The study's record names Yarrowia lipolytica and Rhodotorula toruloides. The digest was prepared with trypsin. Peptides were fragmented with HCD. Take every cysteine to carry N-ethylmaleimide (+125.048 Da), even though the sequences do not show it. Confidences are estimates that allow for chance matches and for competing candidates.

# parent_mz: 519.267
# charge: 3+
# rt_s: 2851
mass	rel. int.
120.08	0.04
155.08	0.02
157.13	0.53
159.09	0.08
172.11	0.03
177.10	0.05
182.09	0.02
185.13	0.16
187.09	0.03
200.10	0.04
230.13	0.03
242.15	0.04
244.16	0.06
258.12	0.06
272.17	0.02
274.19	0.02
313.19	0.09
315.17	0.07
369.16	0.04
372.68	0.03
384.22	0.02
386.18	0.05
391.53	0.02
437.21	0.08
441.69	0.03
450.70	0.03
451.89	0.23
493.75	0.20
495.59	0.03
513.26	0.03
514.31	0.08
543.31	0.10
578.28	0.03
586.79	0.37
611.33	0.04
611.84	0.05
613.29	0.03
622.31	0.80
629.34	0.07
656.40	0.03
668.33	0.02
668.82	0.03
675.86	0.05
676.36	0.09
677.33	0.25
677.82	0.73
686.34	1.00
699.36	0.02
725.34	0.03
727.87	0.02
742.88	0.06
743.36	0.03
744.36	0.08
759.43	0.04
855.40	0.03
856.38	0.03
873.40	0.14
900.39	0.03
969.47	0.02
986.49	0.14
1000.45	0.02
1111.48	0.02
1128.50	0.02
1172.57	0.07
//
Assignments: 686.34 = y11 2+, 622.31 = y10 2+, 677.82 = y11-NH3 2+, 157.13 = a2, 586.79 = y9 2+, 677.33 = y11-H2O 2+, 493.75 = y8 2+, 185.13 = b2, 873.40 = y7, 986.49 = y8, 313.19 = b3, 437.21 = y7 2+, 744.36 = y6, 514.31 = y4, 159.09 = imm W, 629.34 = y5, 315.17 = y5 2+, 1172.57 = y9, 258.12 = int. AW, 244.16 = y2, 742.88 = y12 2+, 386.18 = int. QAW, 200.10 = int. QA, 242.15 = int. LQ, 513.26 = p-H2O 3+, 172.11 = int. QA-CO, 578.28 = y9-NH3 2+, 495.59 = y12 3+, 855.40 = y7-H2O, 856.38 = y7-NH3, 230.13 = int. AW-CO, 384.22 = b4, 969.47 = y8-NH3
Suggested sequence: ALQAWLEDDRNPK
Match probability: 99%
Competing matches: none
PTMs: none
Monoisotopic mass: 1554.7791 Da
Bonds covered: 10 of 12
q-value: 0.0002
Neutral mass: 1554.779 Da